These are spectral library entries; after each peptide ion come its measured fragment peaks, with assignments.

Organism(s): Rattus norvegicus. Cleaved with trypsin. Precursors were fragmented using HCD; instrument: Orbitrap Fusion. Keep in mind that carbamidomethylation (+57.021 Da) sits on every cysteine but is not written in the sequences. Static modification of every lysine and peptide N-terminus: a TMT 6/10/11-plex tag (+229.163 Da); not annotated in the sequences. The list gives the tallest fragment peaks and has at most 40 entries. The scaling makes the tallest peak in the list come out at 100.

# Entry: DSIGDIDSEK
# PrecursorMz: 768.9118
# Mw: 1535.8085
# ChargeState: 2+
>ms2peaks
mz[173.128] = 6 int(SI-CO)
mz[173.149] = 5
mz[176.159] = 8
mz[186.153] = 9
mz[188.159] = 13
mz[201.123] = 6 int(SI)
mz[230.170] = 100 intact tag
mz[230.176] = 5
mz[248.180] = 10
mz[273.212] = 21
mz[345.197] = 63 b1
mz[376.276] = 40 y1
mz[404.234] = 39 a2
mz[414.219] = 6 b2-H2O
mz[432.229] = 60 b2
mz[499.308] = 4
mz[505.319] = 9 y2
mz[517.319] = 26 a3
mz[527.303] = 5 b3-H2O
mz[545.314] = 18 b3
mz[574.341] = 4 y3-H2O
mz[592.351] = 52 y3
mz[602.335] = 11 b4
mz[619.361] = 4
mz[645.376] = 7
mz[699.352] = 4 b5-H2O
mz[707.378] = 14 y4
mz[717.362] = 88 b5
mz[820.461] = 17 y5
mz[830.447] = 7 b6
mz[945.473] = 31 b7
mz[992.510] = 13 y7
mz[1032.506] = 5 b8
mz[1105.597] = 4 y8
mz[1161.547] = 6 b9
mz[1179.560] = 4
mz[1192.626] = 8 y9
mz[1378.692] = 7
mz[1379.687] = 9
mz[1381.699] = 5
Probability correct: 0.99

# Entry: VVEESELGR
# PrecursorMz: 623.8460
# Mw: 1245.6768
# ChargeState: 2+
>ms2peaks
mz[158.092] = 24 y1-NH3
mz[172.108] = 7
mz[175.119] = 42 y1
mz[188.160] = 7
mz[199.071] = 6 int(ES-H2O)
mz[215.114] = 17 y2-NH3
mz[217.082] = 10 int(ES)
mz[229.118] = 11 int(VE)
mz[230.170] = 100 intact tag
mz[232.140] = 11 y2
mz[248.181] = 10
mz[301.244] = 39 a1
mz[328.114] = 11 int(EES-H2O)
mz[328.198] = 14 y3-NH3
mz[329.239] = 48 b1
mz[345.225] = 47 y3
mz[346.125] = 7 int(EES)
mz[358.161] = 8 int(VEE)
mz[428.308] = 29 b2
mz[474.267] = 6 y4
mz[557.350] = 35 b3
mz[561.300] = 37 y5
mz[614.841] = 6 precursor-H2O++
mz[658.398] = 11 a4
mz[686.393] = 41 b4
mz[690.342] = 27 y6
mz[745.430] = 9 a5
mz[755.414] = 16 b5-H2O
mz[773.425] = 36 b5
mz[819.384] = 17 y7
mz[874.472] = 21 a6
mz[884.457] = 13 b6-H2O
mz[902.467] = 51 b6
mz[918.453] = 48 y8
mz[1015.551] = 7 b7
mz[1017.521] = 18
mz[1071.532] = 17
mz[1074.543] = 14
mz[1088.558] = 54
mz[1091.567] = 39
Probability correct: 0.99

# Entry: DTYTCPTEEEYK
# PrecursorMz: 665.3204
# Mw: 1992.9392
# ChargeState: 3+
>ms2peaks
mz[133.043] = 21 imm. C(cam)
mz[136.075] = 45 imm. Y
mz[171.113] = 20 int(PT-CO)
mz[181.097] = 21 int(PT-H2O)
mz[199.107] = 11 int(PT)
mz[213.087] = 13 int(TE-H2O)
mz[230.170] = 61 intact tag
mz[231.097] = 11 int(TE)
mz[241.082] = 16 int(EE-H2O)
mz[248.180] = 25
mz[259.092] = 10 int(EE)
mz[310.139] = 14 int(PTE-H2O)
mz[328.150] = 8 int(PTE)
mz[338.092] = 9
mz[341.128] = 9
mz[345.197] = 30 b1
mz[346.676] = 14
mz[376.276] = 100 y1
mz[418.250] = 17 a2
mz[446.245] = 63 b2
mz[526.318] = 8
mz[539.339] = 91 y2
mz[565.282] = 9
mz[581.313] = 30 a3
mz[591.298] = 8 b3-H2O
mz[609.308] = 73 b3
mz[650.371] = 11 y3-H2O
mz[668.382] = 39 y3
mz[682.361] = 21 a4
mz[692.345] = 55 b4-H2O
mz[710.356] = 60 b4
mz[727.382] = 10
mz[779.377] = 17
mz[797.424] = 33 y4
mz[842.391] = 47 a5
mz[852.375] = 11 b5-H2O
mz[870.386] = 48 b5
mz[908.456] = 7 y5-H2O
mz[926.467] = 18 y5
mz[1027.514] = 8 y6
Probability correct: 0.99

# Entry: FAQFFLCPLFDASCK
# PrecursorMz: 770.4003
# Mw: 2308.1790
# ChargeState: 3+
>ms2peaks
mz[120.081] = 75 imm. F
mz[133.043] = 11 imm. C(cam)
mz[183.149] = 36 int(PL-CO)
mz[211.144] = 12 int(PL)
mz[230.170] = 45 intact tag
mz[248.181] = 10
mz[371.175] = 14 int(LCP)
mz[376.277] = 42 y1
mz[377.239] = 15 b1
mz[448.276] = 20 b2
mz[473.240] = 10 int(PLFD)
mz[489.361] = 14
mz[523.345] = 6
mz[529.319] = 12
mz[536.307] = 24 y2
mz[548.340] = 9 a3
mz[576.335] = 77 b3
mz[605.386] = 8
mz[620.401] = 14
mz[623.339] = 37 y3
mz[676.387] = 9
mz[694.376] = 36 y4
mz[695.409] = 21 a4
mz[718.470] = 6
mz[719.474] = 8
mz[723.403] = 100 b4
mz[757.460] = 6
mz[804.445] = 11
mz[809.403] = 34 y5
mz[842.477] = 22 a5
mz[870.472] = 83 b5
mz[875.483] = 17
mz[955.561] = 6 a6
mz[956.471] = 30 y6
mz[983.555] = 43 b6
mz[1022.552] = 6
mz[1052.576] = 14
mz[1115.591] = 13 a7
mz[1143.585] = 19 b7
mz[1166.608] = 20 y8
Probability correct: 0.99

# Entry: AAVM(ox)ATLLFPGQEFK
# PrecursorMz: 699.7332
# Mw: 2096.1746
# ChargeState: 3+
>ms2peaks
mz[120.081] = 26 imm. F
mz[136.075] = 8
mz[175.119] = 10
mz[181.599] = 8
mz[188.070] = 13
mz[230.170] = 57 intact tag
mz[248.180] = 100
mz[283.140] = 11 int(PGQ)
mz[301.207] = 9 b1
mz[302.117] = 8
mz[309.678] = 48
mz[345.197] = 9
mz[354.716] = 23
mz[365.239] = 8
mz[372.245] = 19 b2
mz[372.718] = 10
mz[376.276] = 43 y1
mz[386.715] = 53
mz[395.720] = 16
mz[443.318] = 7 a3
mz[467.763] = 8 y6++
mz[471.313] = 56 b3
mz[523.344] = 38 y2
mz[554.350] = 10 b4-CH4SO
mz[618.348] = 27 b4
mz[625.387] = 9 b5-CH4SO
mz[652.387] = 25 y3
mz[689.385] = 18 b5
mz[704.374] = 9
mz[708.423] = 10
mz[726.435] = 18 b6-CH4SO
mz[772.423] = 33 b6-H2O
mz[790.433] = 34 b6
mz[821.509] = 9
mz[837.467] = 22 y5
mz[839.520] = 8 b7-CH4SO
mz[903.517] = 19 b7
mz[934.519] = 59 y6
mz[952.602] = 8 b8-CH4SO
mz[1016.601] = 9 b8
Probability correct: 0.99